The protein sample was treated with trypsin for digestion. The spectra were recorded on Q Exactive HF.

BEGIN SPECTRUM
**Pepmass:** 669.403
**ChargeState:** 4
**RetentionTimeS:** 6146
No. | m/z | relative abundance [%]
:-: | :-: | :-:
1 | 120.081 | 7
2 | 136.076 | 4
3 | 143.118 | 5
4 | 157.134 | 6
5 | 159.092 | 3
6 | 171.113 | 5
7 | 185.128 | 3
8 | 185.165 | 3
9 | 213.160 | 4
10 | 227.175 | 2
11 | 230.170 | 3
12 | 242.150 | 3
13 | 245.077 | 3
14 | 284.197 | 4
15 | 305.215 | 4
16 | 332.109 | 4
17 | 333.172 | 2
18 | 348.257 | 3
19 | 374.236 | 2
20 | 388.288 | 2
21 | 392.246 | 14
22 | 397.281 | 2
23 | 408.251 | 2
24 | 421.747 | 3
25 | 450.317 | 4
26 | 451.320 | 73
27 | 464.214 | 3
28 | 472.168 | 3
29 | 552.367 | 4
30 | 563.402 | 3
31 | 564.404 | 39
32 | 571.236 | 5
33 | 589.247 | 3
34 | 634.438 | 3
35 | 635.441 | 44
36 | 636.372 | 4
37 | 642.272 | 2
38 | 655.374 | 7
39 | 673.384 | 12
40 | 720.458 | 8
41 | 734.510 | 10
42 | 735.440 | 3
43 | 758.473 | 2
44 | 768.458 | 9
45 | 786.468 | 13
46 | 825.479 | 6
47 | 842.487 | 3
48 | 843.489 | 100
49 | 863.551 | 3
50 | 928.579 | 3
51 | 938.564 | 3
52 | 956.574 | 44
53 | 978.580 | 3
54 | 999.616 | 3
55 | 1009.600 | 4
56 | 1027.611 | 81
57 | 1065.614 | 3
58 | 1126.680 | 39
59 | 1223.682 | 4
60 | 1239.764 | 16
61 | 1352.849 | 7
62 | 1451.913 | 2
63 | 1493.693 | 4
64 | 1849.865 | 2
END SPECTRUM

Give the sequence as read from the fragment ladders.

Converting the precursor at m/z 669.403 (4+) to neutral mass gives 2673.583 Da.

Stepping through the y ions from the C-terminus, beginning from water plus a proton (19.018):
y1 451.320: +432.302 = K(+304.21)
y2 564.404: +113.084 = L/I
y3 635.441: +71.037 = A
y4 734.510: +99.069 = V
y5 863.551: +129.041 = E
y6 978.580: +115.029 = D
y7 1065.614: +87.034 = S
y9 1223.682: +158.068 = possibly A + S, or G + T
Difference between MH+ and the last y ion: 1450.91 = an unresolved gap

From a start of one proton (1.007), the b ions read from the N-terminal end:
b1 392.246: +391.239 = S with the terminal +304.21
b ion 673.384: +281.138 = an unresolved gap
b ion 786.468: +113.084 = L/I
b ion 843.489: +57.021 = G
b ion 956.574: +113.085 = L/I
b ion 1027.611: +71.037 = A
b ion 1126.680: +99.069 = V
b ion 1239.764: +113.084 = L/I
b ion 1352.849: +113.085 = L/I
b ion 1451.913: +99.064 = V

From these steps alone: [TMTpro]-S{281.138}LGLAVLLV{158.068}SDEVALK[TMTpro]. L is written for L/I.

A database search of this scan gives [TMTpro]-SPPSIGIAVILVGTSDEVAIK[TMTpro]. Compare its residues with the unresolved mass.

281.138 Da is PPS, whose residues add up to 281.138.
158.068 Da is GT, whose residues add up to 158.069.
The whole peptide comes to 2673.581 Da, against 2673.583 measured.

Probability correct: 99%
Peak labels: 843.489 -> b6+; 1027.611 -> b8+; 451.320 -> y1+; 635.441 -> y3+; 956.574 -> b7+; 564.404 -> y2+; 1126.680 -> b9+; 1239.764 -> b10+; 392.246 -> b1+; 786.468 -> b5+; 673.384 -> b4+; 734.510 -> y4+; 768.458 -> b5-H2O+; 655.374 -> b4-H2O+; 1352.849 -> b11+; 825.479 -> b6-H2O+; 157.134 -> internal IA-CO; 171.113 -> internal IG; 143.118 -> internal IG-CO; 1223.682 -> y9+; 305.215 -> cleaved tag; 332.109 -> internal SDE; 284.197 -> internal IGI; 1009.600 -> b8-H2O+; 213.160 -> internal VI; 938.564 -> b7-H2O+; 928.579 -> a7+; 863.551 -> y5+; 245.077 -> internal DE; 185.165 -> internal VI-CO; 242.150 -> internal GIA; 999.616 -> a8+; 1065.614 -> y7+; 978.580 -> y6+; 185.128 -> internal IA; 758.473 -> a5+; 227.175 -> internal IL; 397.281 -> internal IAVI; 1451.913 -> b12+